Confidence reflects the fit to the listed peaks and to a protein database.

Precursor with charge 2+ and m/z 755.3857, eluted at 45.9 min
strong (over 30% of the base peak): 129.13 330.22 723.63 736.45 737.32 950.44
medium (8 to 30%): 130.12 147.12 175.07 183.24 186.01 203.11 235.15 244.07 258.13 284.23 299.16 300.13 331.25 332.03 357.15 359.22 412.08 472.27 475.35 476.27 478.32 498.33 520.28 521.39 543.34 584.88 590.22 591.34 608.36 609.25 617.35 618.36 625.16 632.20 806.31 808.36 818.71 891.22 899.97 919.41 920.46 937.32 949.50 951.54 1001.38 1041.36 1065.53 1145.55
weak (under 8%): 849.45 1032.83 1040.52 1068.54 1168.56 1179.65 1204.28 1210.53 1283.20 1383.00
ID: AMEIKEAFDLSQK
Certainty: 99%
Alternatives: nothing close
Theoretical neutral mass: 1508.7545 Da
Precursor error: +1.6 ppm
Cleavages seen: 9 of 12
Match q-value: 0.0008
Order not shown by the fragments: A1-M2, L10-Q12
Fragment annotation: 129.13 y1-H2O; 147.12 y1; 175.07 a2; 203.11 b2; 258.13 y2-NH3; 332.03 b3; 475.35 y4; 590.22 y5; 737.32 y6; 808.36 y7; 919.41 y8-H2O; 937.32 y8; 1065.53 y9

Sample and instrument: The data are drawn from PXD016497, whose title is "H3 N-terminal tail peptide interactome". The biological source of the sample is Xenopus laevis. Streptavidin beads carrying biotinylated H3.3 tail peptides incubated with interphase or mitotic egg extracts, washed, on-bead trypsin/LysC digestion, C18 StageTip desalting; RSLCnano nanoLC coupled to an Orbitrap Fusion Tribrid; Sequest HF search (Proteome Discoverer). The sample: material: egg extract; extract: biotinylated H3.3 N-terminal tail peptide pull-down, streptavidin beads. Digestion enzyme: trypsin. Fragmentation | HCD. Low-resolution MS/MS; allow 0.5 m/z on fragment masses.